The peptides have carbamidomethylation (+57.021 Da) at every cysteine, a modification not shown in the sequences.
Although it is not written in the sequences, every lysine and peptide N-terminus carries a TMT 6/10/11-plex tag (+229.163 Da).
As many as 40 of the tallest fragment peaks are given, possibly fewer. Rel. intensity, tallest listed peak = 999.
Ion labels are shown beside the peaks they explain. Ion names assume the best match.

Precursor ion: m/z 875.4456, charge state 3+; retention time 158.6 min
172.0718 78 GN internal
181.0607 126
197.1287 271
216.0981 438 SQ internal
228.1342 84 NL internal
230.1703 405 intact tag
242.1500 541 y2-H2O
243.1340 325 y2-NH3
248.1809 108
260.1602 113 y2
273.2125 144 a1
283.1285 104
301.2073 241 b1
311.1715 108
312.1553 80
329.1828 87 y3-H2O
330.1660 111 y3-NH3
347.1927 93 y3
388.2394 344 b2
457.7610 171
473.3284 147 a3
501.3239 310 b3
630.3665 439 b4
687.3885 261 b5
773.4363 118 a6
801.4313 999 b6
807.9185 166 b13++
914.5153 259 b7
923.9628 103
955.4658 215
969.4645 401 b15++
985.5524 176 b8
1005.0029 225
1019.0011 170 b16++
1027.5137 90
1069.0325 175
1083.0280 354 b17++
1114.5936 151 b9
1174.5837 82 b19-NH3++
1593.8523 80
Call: ASLEGNLAETENRYCVQLSQI
Reliability: 0.99
Mods: only the fixed ones; Theoretical neutral mass: 2623.3115 Da; Precursor mass error: +1.3 ppm; Share of listed intensity explained: 79%; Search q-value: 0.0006; From protein: Keratin, type I cytoskeletal 17 (KRT17, Q04695); Observed mass: 2623.315 Da; Peptide ends: one end was not made by the enzyme; Residues whose order the peaks leave open: T10-R13, Y14-C15, Q20-I21

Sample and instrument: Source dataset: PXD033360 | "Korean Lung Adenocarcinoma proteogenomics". Sampled organism(s): Homo sapiens. Recorded for this sample: material: lung tissue; clinical group: never-smoker lung adenocarcinoma without EGFR or ALK alteration; extract: tryptic peptides, high-pH reversed-phase fraction, global proteome; fraction: 3. Proteolysis: trypsin. Spectra were acquired by HCD fragmentation; the instrument was Q Exactive.